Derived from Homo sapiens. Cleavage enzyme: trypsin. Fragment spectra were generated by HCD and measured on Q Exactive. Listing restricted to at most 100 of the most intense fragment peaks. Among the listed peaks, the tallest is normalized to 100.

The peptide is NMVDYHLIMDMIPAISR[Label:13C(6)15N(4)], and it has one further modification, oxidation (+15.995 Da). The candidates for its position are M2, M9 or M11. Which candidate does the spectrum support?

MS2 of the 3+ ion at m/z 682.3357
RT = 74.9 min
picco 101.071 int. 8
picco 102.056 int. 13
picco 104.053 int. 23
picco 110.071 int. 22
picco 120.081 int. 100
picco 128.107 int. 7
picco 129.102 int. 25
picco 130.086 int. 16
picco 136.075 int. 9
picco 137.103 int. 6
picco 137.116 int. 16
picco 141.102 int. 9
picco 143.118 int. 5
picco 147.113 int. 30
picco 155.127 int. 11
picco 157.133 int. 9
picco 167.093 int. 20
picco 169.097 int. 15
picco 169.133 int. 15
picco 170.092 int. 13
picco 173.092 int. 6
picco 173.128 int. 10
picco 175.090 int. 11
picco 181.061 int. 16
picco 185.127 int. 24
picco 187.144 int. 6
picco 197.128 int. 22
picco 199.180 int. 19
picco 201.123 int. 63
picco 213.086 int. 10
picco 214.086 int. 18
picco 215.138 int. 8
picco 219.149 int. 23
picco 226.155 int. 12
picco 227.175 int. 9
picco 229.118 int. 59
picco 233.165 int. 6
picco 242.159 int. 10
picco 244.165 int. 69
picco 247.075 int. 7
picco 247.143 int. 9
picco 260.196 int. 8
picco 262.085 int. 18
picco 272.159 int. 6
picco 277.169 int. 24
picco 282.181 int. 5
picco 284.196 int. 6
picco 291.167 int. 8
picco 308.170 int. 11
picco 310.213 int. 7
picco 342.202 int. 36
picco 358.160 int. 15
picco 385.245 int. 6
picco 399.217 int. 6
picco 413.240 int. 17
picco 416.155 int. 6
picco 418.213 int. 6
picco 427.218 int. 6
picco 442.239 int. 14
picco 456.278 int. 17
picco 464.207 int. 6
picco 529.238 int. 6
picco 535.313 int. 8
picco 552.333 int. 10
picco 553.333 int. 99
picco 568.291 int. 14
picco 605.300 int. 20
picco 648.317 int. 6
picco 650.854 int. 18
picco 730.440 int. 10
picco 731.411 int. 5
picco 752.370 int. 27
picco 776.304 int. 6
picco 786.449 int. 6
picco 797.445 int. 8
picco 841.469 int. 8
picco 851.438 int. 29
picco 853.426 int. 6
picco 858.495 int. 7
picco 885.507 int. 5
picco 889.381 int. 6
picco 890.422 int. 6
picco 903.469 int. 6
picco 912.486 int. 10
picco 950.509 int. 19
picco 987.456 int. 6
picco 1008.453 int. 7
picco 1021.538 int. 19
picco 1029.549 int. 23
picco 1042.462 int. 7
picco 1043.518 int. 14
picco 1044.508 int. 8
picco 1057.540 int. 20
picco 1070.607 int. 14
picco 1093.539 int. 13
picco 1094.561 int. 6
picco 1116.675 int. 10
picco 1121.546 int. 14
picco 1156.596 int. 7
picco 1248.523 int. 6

A modification at M2 accounts for b2 at 262.085, y9 at 1043.518 and y10 at 1156.596, whereas one at M9 does not. Checked against b2 at 262.085, y8 at 912.486 and y9 at 1043.518: M2 fits, no fit for M11. With the modification at M2, the peptide reads NM[Oxidation]VDYHLIMDMIPAISR[Label:13C(6)15N(4)].

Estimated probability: 99%
Assignments:
- 185.127: y1
- 272.159: y2
- 385.245: y3
- 456.278: y4
- 553.333: y5
- 277.169: y5^2+
- 797.445: y7
- 912.486: y8
- 1043.518: y9
- 1156.596: y10
- 262.085: b2
- 776.304: b6
- 889.381: b7
- 1248.523: b10
- 535.313: y5-H2O
- 282.181: internal IPA
- 416.155: internal DYH
- 529.238: internal DYHL
- 104.053: M immonium
- 110.071: H immonium
- 136.075: Y immonium